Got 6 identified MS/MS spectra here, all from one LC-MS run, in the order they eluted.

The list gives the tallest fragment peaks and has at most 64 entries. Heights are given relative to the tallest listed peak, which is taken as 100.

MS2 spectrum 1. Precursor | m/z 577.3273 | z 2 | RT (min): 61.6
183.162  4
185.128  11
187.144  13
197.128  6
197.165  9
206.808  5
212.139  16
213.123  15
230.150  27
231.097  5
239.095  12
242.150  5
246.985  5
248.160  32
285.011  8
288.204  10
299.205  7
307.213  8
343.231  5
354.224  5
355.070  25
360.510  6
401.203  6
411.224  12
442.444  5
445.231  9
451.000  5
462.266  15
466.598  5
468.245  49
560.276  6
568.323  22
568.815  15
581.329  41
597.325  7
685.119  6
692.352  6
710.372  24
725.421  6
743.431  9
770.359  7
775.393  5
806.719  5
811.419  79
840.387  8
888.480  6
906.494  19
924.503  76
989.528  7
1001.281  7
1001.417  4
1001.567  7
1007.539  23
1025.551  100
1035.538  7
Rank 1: KTITEIGYTK - very high
Calculated monoisotopic mass: 1152.6390 Da
Protein's organism: Chlorobaculum tepidum
Identified fragments:
mz,ion
248.160,y2+ +TK
411.224,y3+ +Y
468.245,y4+ +G
581.329,y5+ +I
710.372,y6+ +E
811.419,y7+ +T
924.503,y8+ +I
1025.551,y9+ +T
230.150,b2+ +KT
343.231,b3+ +I
743.431,b7+
906.494,b8+ +Y
1007.539,b9+ +T
212.139,b2-H2O+
213.123,b2-NH3+
725.421,b7-H2O+
888.480,b8-H2O+
989.528,b9-H2O+
568.323,precursor-H2O++
568.815,precursor-NH3++
231.097,internal TE
401.203,internal TEIG
445.231,internal TITE

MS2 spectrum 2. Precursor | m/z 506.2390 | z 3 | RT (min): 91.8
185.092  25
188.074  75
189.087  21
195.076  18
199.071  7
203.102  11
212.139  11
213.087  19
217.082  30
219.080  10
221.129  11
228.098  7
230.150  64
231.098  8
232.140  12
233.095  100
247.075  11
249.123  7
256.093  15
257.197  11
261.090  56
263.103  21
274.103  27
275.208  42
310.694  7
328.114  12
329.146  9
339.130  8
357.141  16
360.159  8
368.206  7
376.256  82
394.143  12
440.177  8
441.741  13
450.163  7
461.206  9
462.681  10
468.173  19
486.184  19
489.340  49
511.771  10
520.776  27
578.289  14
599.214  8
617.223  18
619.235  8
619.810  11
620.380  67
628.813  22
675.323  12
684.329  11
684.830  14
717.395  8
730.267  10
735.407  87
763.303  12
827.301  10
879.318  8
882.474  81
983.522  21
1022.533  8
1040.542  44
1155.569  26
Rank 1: METDGTFDMITKK - very high
Calculated monoisotopic mass: 1515.6949 Da
Protein's organism: Chlorobaculum tepidum
Identified fragments:
mz,ion
275.208,y2+ +KK
376.256,y3+ +T
489.340,y4+ +I
620.380,y5+ +M
310.694,y5++
735.407,y6+ +D
368.206,y6++
882.474,y7+ +F
441.741,y7++
983.522,y8+ +T
1040.542,y9+ +G
520.776,y9++
1155.569,y10+ +D
578.289,y10++
628.813,y11++ +T
261.090,b2+ +ME
257.197,y2-H2O+
717.395,y6-H2O+
1022.533,y9-H2O+
511.771,y9-H2O++
619.810,y11-H2O++
684.329,y12-H2O++
617.223,b6-H2O+
879.318,b8-H2O+
233.095,a2+
189.087,internal TD-CO
199.071,internal TD-H2O
203.102,internal ET-CO
212.139,internal TK-H2O
213.087,internal ET-H2O
217.082,internal TD
219.080,internal DM-CO
221.129,internal TF-CO
230.150,internal TK
231.098,internal ET
247.075,internal DM
249.123,internal TF
256.093,internal TDG-H2O
263.103,internal FD
274.103,internal TDG
360.159,internal DMI
394.143,internal FDM
461.206,internal DMIT
684.830,y12-H2O++ isotope

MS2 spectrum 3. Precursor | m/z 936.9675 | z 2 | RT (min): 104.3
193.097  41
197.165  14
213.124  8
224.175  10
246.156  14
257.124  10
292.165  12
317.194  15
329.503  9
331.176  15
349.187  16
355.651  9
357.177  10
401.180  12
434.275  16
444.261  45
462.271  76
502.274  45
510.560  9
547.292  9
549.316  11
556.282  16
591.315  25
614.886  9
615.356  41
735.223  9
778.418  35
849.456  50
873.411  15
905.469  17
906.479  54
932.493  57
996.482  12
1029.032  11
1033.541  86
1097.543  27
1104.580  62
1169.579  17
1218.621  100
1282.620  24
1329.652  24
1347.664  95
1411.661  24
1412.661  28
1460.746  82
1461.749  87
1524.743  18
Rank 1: GYKLENATM(+15.99)AYLGQAAR - very high
Calculated monoisotopic mass: 1871.9200 Da
Protein's organism: Chlorobaculum tepidum
Identified fragments:
mz,ion
246.156,y2+ +AR
317.194,y3+ +A
502.274,y5+ +GQ
615.356,y6+ +L
778.418,y7+ +Y
849.456,y8+ +A
996.482,y9+ +M(+15.99)
1097.543,y10+ +T
1282.620,y12+ +NA
1411.661,y13+ +E
1524.743,y14+ +L
349.187,b3+ +GYK
462.271,b4+ +L
591.315,b5+ +E
932.493,y9-CH4SO+
1033.541,y10-CH4SO+
1104.580,y11-CH4SO+
1218.621,y12-CH4SO+
1347.664,y13-CH4SO+
1460.746,y14-CH4SO+
331.176,b3-H2O+
444.261,b4-H2O+
193.097,a2+
434.275,a4+
257.124,internal GQA
357.177,internal LEN
1412.661,y13+ isotope
1461.749,y14-CH4SO+ isotope

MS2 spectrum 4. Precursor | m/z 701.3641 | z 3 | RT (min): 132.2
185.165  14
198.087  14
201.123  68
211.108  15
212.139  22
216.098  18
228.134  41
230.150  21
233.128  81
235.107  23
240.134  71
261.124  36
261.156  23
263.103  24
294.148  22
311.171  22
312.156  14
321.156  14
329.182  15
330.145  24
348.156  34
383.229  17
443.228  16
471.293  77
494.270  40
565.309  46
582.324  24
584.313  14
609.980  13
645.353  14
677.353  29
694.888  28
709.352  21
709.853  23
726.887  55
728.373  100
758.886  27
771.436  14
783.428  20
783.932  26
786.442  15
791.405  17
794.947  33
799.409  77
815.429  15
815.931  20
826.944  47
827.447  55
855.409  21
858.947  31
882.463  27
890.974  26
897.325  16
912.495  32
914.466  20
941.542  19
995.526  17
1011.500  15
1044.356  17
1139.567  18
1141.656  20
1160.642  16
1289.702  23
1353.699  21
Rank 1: GTVQSIVTIQRPFSM(+15.99)FM(+15.99)K - high
Calculated monoisotopic mass: 2101.0700 Da
Protein's organism: Chlorobaculum tepidum
Identified fragments:
mz,ion
294.148,y2+ +M(+15.99)K
709.352,y11++
758.886,y12++ +V
815.429,y13++ +I
858.947,y14++ +S
786.442,b8+
855.409,y7-CH4SO+
1139.567,y9-CH4SO+
1353.699,y11-CH4SO+
677.353,y11-CH4SO++
726.887,y12-CH4SO++
783.428,y13-CH4SO++
826.944,y14-CH4SO++
914.466,y15-NH3++
240.134,b3-H2O+
230.150,a3+
709.853,y11++ isotope
783.932,y13-CH4SO++ isotope
815.931,y13++ isotope
827.447,y14-CH4SO++ isotope

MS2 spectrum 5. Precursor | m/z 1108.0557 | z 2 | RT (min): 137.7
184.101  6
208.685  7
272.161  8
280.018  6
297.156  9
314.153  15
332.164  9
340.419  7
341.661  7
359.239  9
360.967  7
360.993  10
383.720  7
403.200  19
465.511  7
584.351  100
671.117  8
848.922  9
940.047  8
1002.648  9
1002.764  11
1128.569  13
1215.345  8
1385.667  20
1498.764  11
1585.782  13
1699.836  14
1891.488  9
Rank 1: MSLAINSIEQNSDIDPQALR - high
Calculated monoisotopic mass: 2214.0950 Da
Protein's organism: Chlorobaculum tepidum
Identified fragments:
mz,ion
359.239,y3+ +ALR
584.351,y5+ +PQ
1128.569,y10+
1385.667,y12+ +EQ
1498.764,y13+ +I
1585.782,y14+ +S
1699.836,y15+ +N
332.164,b3+ +MSL
403.200,b4+ +A
314.153,b3-H2O+
272.161,internal SLA
297.156,internal PQA

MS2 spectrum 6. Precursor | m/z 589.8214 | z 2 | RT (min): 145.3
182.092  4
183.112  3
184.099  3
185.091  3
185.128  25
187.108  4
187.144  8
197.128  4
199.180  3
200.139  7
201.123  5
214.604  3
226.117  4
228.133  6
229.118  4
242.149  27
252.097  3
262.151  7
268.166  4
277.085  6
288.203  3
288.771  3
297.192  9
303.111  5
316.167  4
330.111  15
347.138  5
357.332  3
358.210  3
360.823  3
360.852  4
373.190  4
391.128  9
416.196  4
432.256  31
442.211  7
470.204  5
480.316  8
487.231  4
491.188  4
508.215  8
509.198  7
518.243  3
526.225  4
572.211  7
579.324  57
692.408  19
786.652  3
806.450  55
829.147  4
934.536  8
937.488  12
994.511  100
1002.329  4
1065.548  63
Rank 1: IAGMNLFGLSR - very high
Calculated monoisotopic mass: 1177.6278 Da
Protein's organism: Chlorobaculum tepidum
Identified fragments:
mz,ion
262.151,y2+ +SR
432.256,y4+ +GL
579.324,y5+ +F
692.408,y6+ +L
806.450,y7+ +N
937.488,y8+ +M
994.511,y9+ +G
1065.548,y10+ +A
185.128,b2+ +IA
242.149,b3+ +G
373.190,b4+ +M
487.231,b5+ +N
358.210,y3-NH3+
470.204,b5-NH3+
183.112,internal LS-H2O
200.139,internal NL-CO
201.123,internal LS
228.133,internal NL
303.111,internal GMN
416.196,internal GMNL

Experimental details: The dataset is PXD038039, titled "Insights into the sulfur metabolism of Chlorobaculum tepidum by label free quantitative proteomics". Sample from Chlorobaculum tepidum TLS. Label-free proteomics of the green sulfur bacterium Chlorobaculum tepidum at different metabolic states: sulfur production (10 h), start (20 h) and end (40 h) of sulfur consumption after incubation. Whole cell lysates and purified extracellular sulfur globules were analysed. Sample conditions: material: whole cell lysate; time: 20 hours post incubation. Enzyme used for proteolysis: trypsin. Fragmentation: HCD.